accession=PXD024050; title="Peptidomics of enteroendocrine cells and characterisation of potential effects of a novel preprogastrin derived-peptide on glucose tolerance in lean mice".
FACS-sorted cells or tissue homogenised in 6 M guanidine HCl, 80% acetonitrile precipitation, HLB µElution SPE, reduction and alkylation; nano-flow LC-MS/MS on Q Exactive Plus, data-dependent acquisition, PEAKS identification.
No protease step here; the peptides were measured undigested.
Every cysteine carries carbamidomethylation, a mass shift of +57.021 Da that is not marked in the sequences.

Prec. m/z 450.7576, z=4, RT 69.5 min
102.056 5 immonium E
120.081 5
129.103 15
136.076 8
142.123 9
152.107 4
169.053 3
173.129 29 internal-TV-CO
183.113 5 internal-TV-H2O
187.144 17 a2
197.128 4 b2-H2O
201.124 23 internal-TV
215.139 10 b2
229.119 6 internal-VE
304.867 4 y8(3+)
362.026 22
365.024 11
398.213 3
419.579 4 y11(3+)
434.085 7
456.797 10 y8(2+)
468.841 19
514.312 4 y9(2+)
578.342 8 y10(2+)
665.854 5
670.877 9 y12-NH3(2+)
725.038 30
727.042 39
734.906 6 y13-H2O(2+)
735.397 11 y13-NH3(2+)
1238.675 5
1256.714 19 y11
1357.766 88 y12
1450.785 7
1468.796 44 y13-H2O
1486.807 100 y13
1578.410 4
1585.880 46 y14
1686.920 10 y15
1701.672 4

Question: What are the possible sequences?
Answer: LTVETTQDILRAARGR
Match confidence: 0.99
Runners-up: none

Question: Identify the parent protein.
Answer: Cell surface A33 antigen (Gpa33, Q9JKA5), residues 22 to 37.